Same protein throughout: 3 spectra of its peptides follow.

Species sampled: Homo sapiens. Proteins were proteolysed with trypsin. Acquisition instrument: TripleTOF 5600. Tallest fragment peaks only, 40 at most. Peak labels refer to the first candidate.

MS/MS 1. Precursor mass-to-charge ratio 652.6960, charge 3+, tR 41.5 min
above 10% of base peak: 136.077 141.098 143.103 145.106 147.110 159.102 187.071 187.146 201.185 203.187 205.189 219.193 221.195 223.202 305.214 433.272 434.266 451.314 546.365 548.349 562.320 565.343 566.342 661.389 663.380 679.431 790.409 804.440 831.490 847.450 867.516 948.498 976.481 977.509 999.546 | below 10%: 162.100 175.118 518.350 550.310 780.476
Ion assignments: 451.314 y1 | 566.342 y2 | 679.431 y3 | 780.476 y4 | 867.516 y5 | 434.266 y5++ | 433.272 b1 | 546.365 b2 | 661.389 b3 | 790.409 b4 | 847.450 b5 | 976.481 b6 | 518.350 a2 | 948.498 a6 | 187.071 EG internal | 305.214 cleaved tag
Interpretation: [iTRAQ8plex]-QLDEGEISTIDK[iTRAQ8plex]
Assignment confidence: 99%

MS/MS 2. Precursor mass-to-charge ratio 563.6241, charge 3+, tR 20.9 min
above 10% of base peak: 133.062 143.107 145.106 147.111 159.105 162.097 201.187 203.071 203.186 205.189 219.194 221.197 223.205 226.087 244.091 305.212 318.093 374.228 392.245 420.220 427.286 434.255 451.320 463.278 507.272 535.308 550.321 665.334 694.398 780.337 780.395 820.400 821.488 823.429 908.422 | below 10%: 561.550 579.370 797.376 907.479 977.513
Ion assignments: 451.320 y1 | 579.370 y2 | 694.398 y3 | 392.245 b1 | 463.278 b2 | 550.321 b3 | 665.334 b4 | 908.422 b6 | 318.093 SDD internal | 305.212 cleaved tag
Interpretation: [iTRAQ8plex]-SASDDQSDQK[iTRAQ8plex]
Assignment confidence: 99%

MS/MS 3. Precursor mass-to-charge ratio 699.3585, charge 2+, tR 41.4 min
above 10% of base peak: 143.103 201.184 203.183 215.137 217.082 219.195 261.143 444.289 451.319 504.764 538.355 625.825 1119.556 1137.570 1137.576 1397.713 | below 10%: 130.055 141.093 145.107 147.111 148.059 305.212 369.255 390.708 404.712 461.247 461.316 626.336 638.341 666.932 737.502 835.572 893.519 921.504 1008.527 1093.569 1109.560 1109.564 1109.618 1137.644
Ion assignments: 148.059 y1 | 261.143 y2 | 461.316 b1 | 404.712 b4++ | 921.504 b5 | 461.247 b5++ | 1008.527 b6 | 504.764 b6++ | 1137.570 b7 | 625.825 b8++ | 1119.556 b7-H2O | 1397.713 precursor | 305.212 cleaved tag
Interpretation: [iTRAQ8plex]-RPC[Methylthio]TLSELE
Assignment confidence: 99%

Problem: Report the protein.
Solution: Prolyl 4-hydroxylase subunit alpha-1 (P4HA1, P13674).

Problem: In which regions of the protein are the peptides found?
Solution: QLDEGEISTIDK (193-204), SASDDQSDQK (261-270), RPCTLSELE (526-534).

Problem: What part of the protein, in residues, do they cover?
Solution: 31 of 534 residues, which is 6%.